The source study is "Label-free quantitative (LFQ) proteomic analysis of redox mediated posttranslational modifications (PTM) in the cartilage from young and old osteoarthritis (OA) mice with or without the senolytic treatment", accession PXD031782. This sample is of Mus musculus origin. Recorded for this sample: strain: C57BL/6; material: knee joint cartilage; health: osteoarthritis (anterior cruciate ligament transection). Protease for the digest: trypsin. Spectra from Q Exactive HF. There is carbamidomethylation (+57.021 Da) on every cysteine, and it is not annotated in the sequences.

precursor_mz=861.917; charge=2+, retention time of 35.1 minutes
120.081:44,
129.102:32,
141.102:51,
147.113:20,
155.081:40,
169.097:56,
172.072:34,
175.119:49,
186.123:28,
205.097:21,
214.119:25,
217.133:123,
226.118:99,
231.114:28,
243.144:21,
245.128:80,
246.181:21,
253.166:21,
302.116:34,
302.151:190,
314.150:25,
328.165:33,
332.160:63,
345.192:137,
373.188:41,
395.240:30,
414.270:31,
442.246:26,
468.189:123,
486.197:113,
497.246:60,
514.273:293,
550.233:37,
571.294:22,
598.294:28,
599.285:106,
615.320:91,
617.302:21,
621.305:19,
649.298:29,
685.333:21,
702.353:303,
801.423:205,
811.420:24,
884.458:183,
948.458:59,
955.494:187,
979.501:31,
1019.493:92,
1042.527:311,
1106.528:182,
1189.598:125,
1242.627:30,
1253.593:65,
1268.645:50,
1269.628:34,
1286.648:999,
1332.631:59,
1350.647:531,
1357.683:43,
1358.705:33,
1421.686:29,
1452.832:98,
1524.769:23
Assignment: FGPAPFSAM[Oxidation]VSTPQNR [weak]; FGPAPFSSMVSTPQNR [weak]
The fragments do not clearly separate these candidates.
Peaks accounted for for the first candidate:
imm. F 120.081
y1 175.119
b2 205.097
int(GPA) 226.118
b3 302.151
int(PFS-H2O) 314.150
int(PFS) 332.160
a4 345.192
b4 373.188
y4-NH3 497.246
y4 514.273
int(PFSAM[Oxidation]) 550.233
y5-NH3 598.294
y5 615.320
b6 617.302
int(PFSAM[Oxidation]V) 649.298
y6-NH3 685.333
y6 702.353
y7 801.423
y8-CH4SO 884.458
y8 948.458
y9-CH4SO 955.494
y9 1019.493
y10-CH4SO 1042.527
y10 1106.528
y11-CH4SO 1189.598
y11 1253.593
y12-CH4SO 1286.648
y12-H2O 1332.631
y12 1350.647
y13-CH4SO 1357.683
y13 1421.686